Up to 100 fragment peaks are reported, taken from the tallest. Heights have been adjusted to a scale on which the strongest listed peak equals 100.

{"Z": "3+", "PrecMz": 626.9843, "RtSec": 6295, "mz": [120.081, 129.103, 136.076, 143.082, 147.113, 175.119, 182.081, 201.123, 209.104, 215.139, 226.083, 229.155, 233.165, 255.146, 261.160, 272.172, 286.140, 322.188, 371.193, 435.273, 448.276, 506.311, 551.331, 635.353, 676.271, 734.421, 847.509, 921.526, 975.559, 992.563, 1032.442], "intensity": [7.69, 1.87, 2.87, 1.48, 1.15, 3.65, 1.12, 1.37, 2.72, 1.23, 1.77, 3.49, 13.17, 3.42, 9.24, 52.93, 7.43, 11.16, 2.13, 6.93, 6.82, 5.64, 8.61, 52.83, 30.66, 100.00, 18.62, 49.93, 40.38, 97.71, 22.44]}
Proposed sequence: AHLLAEVIENLEC(+57.02)DPR
Certainty: 0.99
Mods: carbamidomethylation on C13
Calculated monoisotopic mass: 1877.9305 Da
Precursor mass error: +0.3 ppm
Matched intensity: 55%
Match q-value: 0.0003
Measured neutral mass: 1877.931 Da
Peak identities: 734.42 [b7], 272.17 [y2], 635.35 [b6], 676.27 [y5], 1032.44 [y8], 847.51 [b8], 322.19 [b3], 435.27 [b4], 506.31 [b5], 175.12 [y1], 255.15 [y2-NH3], 209.10 [b2]

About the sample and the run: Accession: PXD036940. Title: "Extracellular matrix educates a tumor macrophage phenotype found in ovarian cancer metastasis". The sample originates from Homo sapiens. Sample conditions: clinical group: ovarian cancer metastasis; extract: ECM enrichment, urea solubilization, trypsin digest. The sample was digested using trypsin. Instrument: Q Exactive.